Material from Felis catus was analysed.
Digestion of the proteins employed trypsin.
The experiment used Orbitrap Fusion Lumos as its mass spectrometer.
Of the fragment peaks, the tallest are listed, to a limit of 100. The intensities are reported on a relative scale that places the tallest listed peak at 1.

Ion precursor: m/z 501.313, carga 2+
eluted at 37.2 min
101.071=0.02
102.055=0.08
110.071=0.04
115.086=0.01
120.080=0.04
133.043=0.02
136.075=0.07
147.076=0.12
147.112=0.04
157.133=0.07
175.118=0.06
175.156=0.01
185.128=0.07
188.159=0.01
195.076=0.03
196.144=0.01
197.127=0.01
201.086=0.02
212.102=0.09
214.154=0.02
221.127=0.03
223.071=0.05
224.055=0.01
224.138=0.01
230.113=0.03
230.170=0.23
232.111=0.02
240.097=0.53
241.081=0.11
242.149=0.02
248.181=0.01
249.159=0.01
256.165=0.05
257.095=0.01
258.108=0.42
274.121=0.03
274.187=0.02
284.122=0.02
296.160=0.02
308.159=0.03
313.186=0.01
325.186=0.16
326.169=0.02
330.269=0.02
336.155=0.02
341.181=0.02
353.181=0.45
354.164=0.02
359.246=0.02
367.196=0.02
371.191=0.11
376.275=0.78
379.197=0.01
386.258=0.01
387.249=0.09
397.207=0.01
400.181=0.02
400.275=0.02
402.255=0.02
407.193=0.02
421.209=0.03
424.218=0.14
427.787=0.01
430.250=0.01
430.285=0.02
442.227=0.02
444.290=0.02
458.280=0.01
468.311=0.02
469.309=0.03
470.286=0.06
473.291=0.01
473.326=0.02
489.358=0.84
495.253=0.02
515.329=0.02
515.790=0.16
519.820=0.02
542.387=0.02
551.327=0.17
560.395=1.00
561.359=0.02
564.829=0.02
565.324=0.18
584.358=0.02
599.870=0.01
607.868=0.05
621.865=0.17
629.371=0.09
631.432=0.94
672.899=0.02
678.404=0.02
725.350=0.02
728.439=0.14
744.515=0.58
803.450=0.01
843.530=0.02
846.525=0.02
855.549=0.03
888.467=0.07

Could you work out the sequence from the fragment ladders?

With m/z 501.313 and charge 2+, the precursor has a neutral mass of 1000.611 Da.

y ladder, starting at 19.018 for water plus a proton, read from the C-terminus:
y1 376.275: +357.257 = K(+229.16)
y2 489.358: +113.083 = L/I
y3 560.395: +71.037 = A
y4 631.432: +71.037 = A
y5 744.515: +113.083 = L/I
End of the y ladder to MH+: 257.10 = tentatively A + W, or E + Q, order unknown

b ladder (N-terminus first), start = proton (1.007):
b2 258.108: +257.101 = tentatively A + W, or C(+57.02) + P, or E + Q, order unknown
b3 371.191: +113.083 = L/I
b4 442.227: +71.036 = A
From the final b ion to the whole peptide (MH+ minus water): 541.38 = unidentified residues

Putting the steps together: <257.101>LAALK[+229.1629]. This is not a full sequence. Any L could be I.

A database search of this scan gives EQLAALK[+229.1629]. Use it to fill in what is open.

- EQ: calculated 257.101, observed 257.101
Whole peptide: calculated 1000.612 Da, measured 1000.611.

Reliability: very strong, 98%
Labelled peaks: 101.071 imm Q; 102.055 a1+; 157.133 int LA-CO; 185.128 int LA; 214.154 int QL-CO; 230.113 a2+; 230.170 tag ion; 240.097 b2-H2O+; 241.081 b2-NH3+; 242.149 int QL; 256.165 int LAA; 258.108 b2+; 313.186 int QLA; 353.181 b3-H2O+; 354.164 b3-NH3+; 359.246 y1-NH3+; 371.191 b3+; 376.275 y1+; 424.218 b4-H2O+; 442.227 b4+; 489.358 y2+; 495.253 b5-H2O+; 542.387 y3-H2O+; 560.395 y3+; 631.432 y4+; 744.515 y5+; 855.549 y6-NH3+